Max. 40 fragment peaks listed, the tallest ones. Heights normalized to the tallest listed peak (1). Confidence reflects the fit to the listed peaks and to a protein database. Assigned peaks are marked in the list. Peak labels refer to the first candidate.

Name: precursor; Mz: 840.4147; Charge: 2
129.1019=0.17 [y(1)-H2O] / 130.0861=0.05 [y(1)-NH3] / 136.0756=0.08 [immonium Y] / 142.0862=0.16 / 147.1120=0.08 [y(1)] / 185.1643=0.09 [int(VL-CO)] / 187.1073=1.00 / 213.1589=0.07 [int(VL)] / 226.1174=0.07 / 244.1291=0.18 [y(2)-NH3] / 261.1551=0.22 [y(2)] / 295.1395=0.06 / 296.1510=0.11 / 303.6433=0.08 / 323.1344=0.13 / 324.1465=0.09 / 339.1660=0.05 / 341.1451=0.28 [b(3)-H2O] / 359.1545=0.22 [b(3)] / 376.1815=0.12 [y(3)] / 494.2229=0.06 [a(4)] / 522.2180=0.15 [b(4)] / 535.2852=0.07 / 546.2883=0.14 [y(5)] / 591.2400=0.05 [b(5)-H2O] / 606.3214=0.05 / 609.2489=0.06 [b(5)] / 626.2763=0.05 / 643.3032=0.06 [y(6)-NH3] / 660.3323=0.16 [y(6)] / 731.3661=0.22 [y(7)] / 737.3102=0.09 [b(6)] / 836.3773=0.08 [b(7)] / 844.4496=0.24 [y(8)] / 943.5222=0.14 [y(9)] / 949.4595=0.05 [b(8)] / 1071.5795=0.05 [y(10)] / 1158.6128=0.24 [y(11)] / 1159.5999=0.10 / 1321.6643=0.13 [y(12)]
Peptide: DGK[+58.0055]YSQVLANGLDNK
Estimated probability: 70%
Observed mass: 1678.815 Da

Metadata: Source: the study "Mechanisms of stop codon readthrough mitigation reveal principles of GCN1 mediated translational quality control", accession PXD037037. The study covers Caenorhabditis elegans and Homo sapiens. Protease: trypsin. Instrument and fragmentation method: Q Exactive HF, HCD.